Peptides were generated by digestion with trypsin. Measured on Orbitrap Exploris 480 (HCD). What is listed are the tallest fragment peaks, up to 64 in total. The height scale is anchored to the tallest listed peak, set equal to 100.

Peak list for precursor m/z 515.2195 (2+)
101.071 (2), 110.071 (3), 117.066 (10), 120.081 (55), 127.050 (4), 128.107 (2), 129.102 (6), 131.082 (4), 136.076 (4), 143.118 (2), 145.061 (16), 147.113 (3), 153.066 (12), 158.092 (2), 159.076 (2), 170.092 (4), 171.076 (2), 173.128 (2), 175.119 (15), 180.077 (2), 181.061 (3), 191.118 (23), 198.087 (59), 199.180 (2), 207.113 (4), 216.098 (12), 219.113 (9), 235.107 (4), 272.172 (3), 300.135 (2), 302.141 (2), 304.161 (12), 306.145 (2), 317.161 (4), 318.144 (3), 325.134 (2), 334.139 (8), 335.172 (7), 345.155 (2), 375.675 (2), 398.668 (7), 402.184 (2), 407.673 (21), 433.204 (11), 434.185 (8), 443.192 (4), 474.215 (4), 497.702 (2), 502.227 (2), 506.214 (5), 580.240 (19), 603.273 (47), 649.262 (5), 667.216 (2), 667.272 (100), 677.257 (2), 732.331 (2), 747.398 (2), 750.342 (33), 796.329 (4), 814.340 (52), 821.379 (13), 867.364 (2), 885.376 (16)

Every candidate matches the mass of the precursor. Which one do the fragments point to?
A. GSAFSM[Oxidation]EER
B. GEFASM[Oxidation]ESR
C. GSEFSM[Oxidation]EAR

Option A.

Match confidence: almost certain
Fragment assignments: 175.119 (y1 +R); 304.161 (y2 +E); 433.204 (y3 +E); 580.240 (y4 +M[Oxidation]); 667.272 (y5 +S); 334.139 (y5^2); 814.340 (y6 +F); 407.673 (y6^2); 885.376 (y7 +A); 443.192 (y7^2); 145.061 (b2 +GS); 216.098 (b3 +A); 158.092 (y1-NH3); 603.273 (y5-CH4SO); 649.262 (y5-H2O); 302.141 (y5-CH4SO^2); 325.134 (y5-H2O^2); 750.342 (y6-CH4SO); 796.329 (y6-H2O); 375.675 (y6-CH4SO^2); 398.668 (y6-H2O^2); 821.379 (y7-CH4SO); 867.364 (y7-H2O); 434.185 (y7-H2O^2); 127.050 (b2-H2O); 198.087 (b3-H2O); 345.155 (b4-H2O); 117.066 (a2); 506.214 (precursor-H2O^2); 131.082 (internal SA-CO); 159.076 (internal SA); 191.118 (internal AF-CO); 207.113 (internal FS-CO); 219.113 (internal AF); 235.107 (internal FS); 306.145 (internal SAF); 120.081 (immonium F)